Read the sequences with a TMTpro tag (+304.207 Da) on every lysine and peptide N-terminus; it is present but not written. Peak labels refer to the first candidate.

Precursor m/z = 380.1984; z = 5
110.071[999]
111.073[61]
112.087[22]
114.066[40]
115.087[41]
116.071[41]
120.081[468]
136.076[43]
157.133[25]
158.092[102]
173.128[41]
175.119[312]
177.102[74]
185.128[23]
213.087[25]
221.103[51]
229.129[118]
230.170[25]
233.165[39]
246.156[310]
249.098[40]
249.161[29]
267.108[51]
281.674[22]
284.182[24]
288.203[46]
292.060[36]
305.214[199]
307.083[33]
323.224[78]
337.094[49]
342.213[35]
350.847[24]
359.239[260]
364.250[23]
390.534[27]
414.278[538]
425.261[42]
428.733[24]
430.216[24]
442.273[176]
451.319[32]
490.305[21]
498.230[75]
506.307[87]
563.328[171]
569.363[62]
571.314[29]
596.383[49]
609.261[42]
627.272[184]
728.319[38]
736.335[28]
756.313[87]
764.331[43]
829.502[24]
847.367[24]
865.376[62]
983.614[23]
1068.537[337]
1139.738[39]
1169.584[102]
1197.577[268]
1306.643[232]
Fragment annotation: 175.119 -> y1 +R, 246.156 -> y2 +A, 359.239 -> y3 +I, 506.307 -> y4 +F, 563.328 -> y5 +G, 442.273 -> b1 +H, 571.314 -> b2 +E, 428.733 -> b4^2 +ER, 1068.537 -> b6 +PD, 1197.577 -> b7 +E, 158.092 -> y1-17, 229.129 -> y2-17, 342.213 -> y3-17, 414.278 -> a1, 1169.584 -> a7, 157.133 -> internal IA-28, 185.128 -> internal IA, 213.087 -> internal PD, 249.098 -> internal EH-18, 267.108 -> internal EH, 498.230 -> internal ERPD, 110.071 -> H immonium, 112.087 -> R-17 immonium, 120.081 -> F immonium, 305.214 -> tag ion, 111.073 -> H immonium M+1
Putative IDs:
#1 HEERPDEHGFIAR - 99%
Modified residues: only the fixed ones; Molecular formula: C76[13C]7H126N24[15N]2O25; Precursor mass error: -0.4 ppm; Matched intensity: 72%

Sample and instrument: The sample comes from Mus musculus. Sample conditions: strain: C57BL/6J; genotype: wild type; mixed in run: ages 6, 15, 24 and 30 months. Digestion was done with trypsin. The peptides were measured on Orbitrap Fusion Lumos.